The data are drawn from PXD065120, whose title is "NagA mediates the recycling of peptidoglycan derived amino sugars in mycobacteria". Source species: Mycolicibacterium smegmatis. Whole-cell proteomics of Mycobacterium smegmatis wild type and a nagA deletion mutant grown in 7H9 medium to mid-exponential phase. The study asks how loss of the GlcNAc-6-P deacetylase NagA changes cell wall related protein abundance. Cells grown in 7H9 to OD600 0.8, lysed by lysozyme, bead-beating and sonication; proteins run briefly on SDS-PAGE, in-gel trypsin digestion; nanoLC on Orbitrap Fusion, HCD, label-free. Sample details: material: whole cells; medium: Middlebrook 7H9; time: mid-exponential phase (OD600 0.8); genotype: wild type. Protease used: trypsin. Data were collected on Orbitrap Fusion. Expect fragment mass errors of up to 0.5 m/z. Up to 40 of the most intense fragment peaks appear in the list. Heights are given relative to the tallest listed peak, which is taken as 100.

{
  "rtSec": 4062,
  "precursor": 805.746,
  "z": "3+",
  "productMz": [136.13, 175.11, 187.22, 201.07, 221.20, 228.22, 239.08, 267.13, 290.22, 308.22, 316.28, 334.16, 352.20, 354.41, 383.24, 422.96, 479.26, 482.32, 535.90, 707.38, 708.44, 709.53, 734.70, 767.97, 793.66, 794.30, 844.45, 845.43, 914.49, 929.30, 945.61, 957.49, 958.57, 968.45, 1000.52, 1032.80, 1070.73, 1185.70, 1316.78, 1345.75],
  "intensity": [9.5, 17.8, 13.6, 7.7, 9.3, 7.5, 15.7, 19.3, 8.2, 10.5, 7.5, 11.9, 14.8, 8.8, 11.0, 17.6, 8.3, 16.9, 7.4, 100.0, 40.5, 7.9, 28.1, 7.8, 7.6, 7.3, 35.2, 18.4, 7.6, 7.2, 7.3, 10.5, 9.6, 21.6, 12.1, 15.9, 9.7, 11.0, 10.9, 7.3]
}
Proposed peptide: LTHEGYEVAVMDLLHPQVHAR
Estimated confidence: firm
Also possible: none in contention
Explained intensity: 71%
Bonds covered: 14 of 20
Annotation: 136.13 immonium Y; 175.11 y1; 187.22 a2; 228.22 y2-H2O; 334.16 b3-H2O; 352.20 b3; 354.41 y6++; 383.24 y3; 422.96 y7++; 479.26 y8++; 482.32 y4; 535.90 y9++; 707.38 y6; 734.70 y19+++; 793.66 y14++; 844.45 y7; 845.43 y7 isotope; 957.49 y8; 968.45 y17++; 1000.52 b9; 1032.80 y18++; 1070.73 y9; 1185.70 y10; 1316.78 y11; 1345.75 b12